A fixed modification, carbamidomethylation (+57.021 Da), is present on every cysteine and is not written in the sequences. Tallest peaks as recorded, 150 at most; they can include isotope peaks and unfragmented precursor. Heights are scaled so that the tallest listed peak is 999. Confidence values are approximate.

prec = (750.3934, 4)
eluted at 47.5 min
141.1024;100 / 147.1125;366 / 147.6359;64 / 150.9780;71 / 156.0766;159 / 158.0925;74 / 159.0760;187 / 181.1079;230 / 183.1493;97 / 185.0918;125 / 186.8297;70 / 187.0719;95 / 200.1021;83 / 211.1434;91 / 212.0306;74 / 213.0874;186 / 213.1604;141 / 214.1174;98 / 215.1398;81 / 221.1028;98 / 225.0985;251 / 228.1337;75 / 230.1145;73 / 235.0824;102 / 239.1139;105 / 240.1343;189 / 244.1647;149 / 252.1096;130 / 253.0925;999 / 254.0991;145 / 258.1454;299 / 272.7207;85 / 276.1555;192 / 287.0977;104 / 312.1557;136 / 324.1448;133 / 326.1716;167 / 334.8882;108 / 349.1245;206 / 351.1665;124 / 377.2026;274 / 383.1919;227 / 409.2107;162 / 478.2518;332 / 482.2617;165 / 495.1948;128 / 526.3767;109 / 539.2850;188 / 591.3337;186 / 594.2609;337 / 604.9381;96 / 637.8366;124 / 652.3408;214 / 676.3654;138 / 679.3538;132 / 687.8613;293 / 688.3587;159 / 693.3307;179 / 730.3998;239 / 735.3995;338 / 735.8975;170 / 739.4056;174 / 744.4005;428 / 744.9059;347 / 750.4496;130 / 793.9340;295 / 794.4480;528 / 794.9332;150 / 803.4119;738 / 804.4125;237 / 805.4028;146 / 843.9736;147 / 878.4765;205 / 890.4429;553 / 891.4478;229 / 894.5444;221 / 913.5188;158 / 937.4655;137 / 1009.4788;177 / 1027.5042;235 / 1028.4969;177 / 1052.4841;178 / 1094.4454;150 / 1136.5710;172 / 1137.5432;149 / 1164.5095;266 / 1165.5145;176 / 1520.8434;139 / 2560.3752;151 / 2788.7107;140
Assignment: HDNGAVVPLRVDTIVVSAQHSPDITTEK - 99%
Molecular formula: C129H212N38O44
Precursor mass error: -2.5 ppm
Cleavages seen: 15 of 27
Organism: Madurella mycetomatis
Precursor neutral mass: 2997.544 Da
Fragment ions:
ion	m/z
y_1	147.1125
internal SA	159.0760
internal PL-CO	183.1493
internal SP	185.0918
internal AQ	200.1021
internal PL	211.1434
internal PD	213.0874
internal IV	213.1604
internal TI	215.1398
a_2	225.0985
internal GAV	228.1337
b_2-H2O	235.0824
b_2	253.0925
y_2-H2O	258.1454
y_2	276.1555
internal DNG	287.0977
internal PDI	326.1716
b_3-H2O	349.1245
y_3	377.2026
y_4	478.2518
b_5	495.1948
y_5	591.3337
b_6	594.2609
b_13++	687.8613
b_13++ isotope	688.3587
b_7	693.3307
b_14-H2O++	735.3995
b_14-H2O++ isotope	735.8975
b_14++	744.4005
b_14++ isotope	744.9059
b_15++	793.9340
y_7	803.4119
y_7 isotope	804.4125
b_17-NH3++	878.4765
y_8	890.4429
y_8 isotope	891.4478
y_9	1027.5042
y_10-H2O	1137.5432

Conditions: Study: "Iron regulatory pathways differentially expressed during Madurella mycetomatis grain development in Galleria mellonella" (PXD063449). The sample is from Madurella mycetomatis. Sample conditions: strain: MM55; material: mycelia; treatment: iron limitation; time: 7 days; medium: iron-deplete yeast nitrogen base with glucose and glutamine, pH 6.5; extract: SDS lysate, FASP tryptic digest. Peptides were produced with trypsin as the protease. Mass spectrometer: Q Exactive. Fragmentation method: HCD.